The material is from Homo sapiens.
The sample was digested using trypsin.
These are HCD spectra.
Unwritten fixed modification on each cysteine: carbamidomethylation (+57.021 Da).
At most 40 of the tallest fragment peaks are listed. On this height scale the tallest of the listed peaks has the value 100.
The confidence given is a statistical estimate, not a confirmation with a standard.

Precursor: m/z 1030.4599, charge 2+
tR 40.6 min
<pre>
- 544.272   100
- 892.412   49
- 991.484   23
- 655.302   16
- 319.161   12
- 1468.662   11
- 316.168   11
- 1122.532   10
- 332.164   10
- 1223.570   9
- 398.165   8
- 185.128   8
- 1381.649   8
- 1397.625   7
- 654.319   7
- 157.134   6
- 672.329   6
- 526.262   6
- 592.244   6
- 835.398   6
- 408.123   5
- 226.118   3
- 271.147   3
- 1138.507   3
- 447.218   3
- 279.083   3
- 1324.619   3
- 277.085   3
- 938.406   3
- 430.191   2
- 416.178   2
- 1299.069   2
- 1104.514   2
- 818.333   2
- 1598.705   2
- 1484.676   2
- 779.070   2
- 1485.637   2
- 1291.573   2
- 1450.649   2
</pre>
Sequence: ALM(ox)MESGTTMVGYQPQGDK, probability 0.55; else ALMM(ox)ESGTTMVGYQPQGDK, probability 0.45
Same sequence; the site is what is uncertain.
Protein: Glutamate decarboxylase 1 (GAD1, Q99259); Precursor neutral mass: 2058.905 Da
Peak identities for the first candidate: y3 319.16; y4 447.22; y5 544.27; y6 672.33; y7 835.40; y8 892.41; y9 991.48; y10 1122.53; y11 1223.57; y12 1324.62; y13 1381.65; y14 1468.66; b2 185.13; b3 332.16; b5 592.24; b9 938.41; y4-NH3 430.19; y5-H2O 526.26; y6-H2O 654.32; y6-NH3 655.30; y10-H2O 1104.51; y14-H2O 1450.65; a2 157.13; int. QP 226.12; int. M(ox)M 279.08; int. PQGD 398.17; int. M(ox)ME 408.12